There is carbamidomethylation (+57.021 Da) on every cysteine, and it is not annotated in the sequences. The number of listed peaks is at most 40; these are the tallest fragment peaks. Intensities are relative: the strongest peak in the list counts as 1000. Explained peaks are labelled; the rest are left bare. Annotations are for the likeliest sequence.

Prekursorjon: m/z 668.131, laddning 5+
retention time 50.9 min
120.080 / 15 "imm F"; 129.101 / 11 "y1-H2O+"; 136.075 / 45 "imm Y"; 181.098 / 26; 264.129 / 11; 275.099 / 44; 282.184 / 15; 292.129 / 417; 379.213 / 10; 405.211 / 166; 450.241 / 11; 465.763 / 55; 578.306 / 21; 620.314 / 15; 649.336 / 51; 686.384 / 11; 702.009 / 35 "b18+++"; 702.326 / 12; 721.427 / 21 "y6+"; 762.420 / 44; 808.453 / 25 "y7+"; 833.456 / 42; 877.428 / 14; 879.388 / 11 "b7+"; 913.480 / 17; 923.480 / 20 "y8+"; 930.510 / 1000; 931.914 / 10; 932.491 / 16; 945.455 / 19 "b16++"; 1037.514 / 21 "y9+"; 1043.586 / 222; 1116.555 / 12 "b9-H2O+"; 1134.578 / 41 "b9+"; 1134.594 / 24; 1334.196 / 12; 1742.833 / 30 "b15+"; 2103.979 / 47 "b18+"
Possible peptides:
1. LKETEYDVRDHGDLAFVDVPNDSSFQIVK 90%
Chemical formula: C148H226N38O50
Theoretical neutral mass: 3335.6310 Da
Bond coverage: 9 of 28
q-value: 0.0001

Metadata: Protease: trypsin.